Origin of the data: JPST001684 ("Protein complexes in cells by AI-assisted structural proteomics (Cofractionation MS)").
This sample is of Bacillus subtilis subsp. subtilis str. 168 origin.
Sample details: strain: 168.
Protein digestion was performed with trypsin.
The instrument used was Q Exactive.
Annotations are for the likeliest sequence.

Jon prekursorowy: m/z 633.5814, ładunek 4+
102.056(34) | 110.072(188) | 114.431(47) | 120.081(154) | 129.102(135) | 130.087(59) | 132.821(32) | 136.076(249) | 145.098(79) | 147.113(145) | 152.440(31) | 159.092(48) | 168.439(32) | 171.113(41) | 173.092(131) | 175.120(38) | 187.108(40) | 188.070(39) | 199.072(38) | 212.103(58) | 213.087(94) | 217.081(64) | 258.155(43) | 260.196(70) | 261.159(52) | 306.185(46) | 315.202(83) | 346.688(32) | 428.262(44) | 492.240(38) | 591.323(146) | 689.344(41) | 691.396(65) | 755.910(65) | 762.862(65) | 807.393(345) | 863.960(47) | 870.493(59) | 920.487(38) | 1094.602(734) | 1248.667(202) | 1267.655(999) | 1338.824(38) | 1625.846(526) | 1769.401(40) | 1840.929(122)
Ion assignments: 147.11: y1, 260.20: y2, 691.40: y10^2+, 755.91: y11^2+, 1625.85: y12, 920.49: y14^2+, 258.16: b2, 428.26: b4, 591.32: b5, 346.69: b6^2+, 807.39: b7, 129.10: y1-H2O, 130.09: y1-NH3, 102.06: immonium E, 110.07: immonium H, 136.08: immonium Y, 159.09: immonium W
Leading candidate: TRLGYTDVDEWREWLTHILK (confident, 99%)
Formula: C116H175N31O33
Matched intensity: 39%
Bond coverage: 10 of 19
Source protein: Probable tRNA-dihydrouridine synthase 2 (dus2, O31546)
Location: 144-163
Protein's organism: Bacillus subtilis
Measured neutral mass: 2530.296 Da